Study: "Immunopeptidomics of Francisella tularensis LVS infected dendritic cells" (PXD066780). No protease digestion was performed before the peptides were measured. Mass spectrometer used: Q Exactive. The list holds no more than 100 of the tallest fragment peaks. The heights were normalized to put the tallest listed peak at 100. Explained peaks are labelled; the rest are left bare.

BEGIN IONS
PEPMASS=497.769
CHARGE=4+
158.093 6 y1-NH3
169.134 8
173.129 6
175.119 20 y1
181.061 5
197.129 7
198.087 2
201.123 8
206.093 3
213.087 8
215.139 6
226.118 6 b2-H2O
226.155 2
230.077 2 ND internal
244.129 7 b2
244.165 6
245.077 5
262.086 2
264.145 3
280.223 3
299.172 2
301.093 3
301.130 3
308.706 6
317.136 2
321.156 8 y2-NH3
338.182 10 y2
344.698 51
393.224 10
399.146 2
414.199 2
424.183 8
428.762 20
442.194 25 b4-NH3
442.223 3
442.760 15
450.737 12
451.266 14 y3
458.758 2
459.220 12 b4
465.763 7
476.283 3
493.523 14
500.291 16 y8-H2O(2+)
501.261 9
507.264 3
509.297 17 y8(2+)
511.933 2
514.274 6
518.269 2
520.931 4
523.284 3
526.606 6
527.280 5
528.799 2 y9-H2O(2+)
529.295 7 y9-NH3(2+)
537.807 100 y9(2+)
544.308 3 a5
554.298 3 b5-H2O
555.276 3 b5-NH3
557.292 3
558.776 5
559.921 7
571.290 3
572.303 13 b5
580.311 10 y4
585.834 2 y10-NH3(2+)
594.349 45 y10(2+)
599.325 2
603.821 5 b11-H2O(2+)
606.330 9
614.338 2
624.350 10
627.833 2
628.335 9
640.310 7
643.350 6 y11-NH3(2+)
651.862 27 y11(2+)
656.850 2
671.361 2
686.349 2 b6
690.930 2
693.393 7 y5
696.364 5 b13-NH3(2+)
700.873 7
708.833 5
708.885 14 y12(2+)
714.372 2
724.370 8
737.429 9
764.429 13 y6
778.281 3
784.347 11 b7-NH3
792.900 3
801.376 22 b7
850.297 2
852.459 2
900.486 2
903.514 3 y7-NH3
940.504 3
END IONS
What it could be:
* KDTNLNDLGPRALEIYR: almost certain
Formula: C86H142N26O28
Intensity explained: 53%
Bond coverage: 13 of 16
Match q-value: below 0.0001
Organism: Mus musculus
Order taken from the database: K1-D2, T3-N4, P10-R11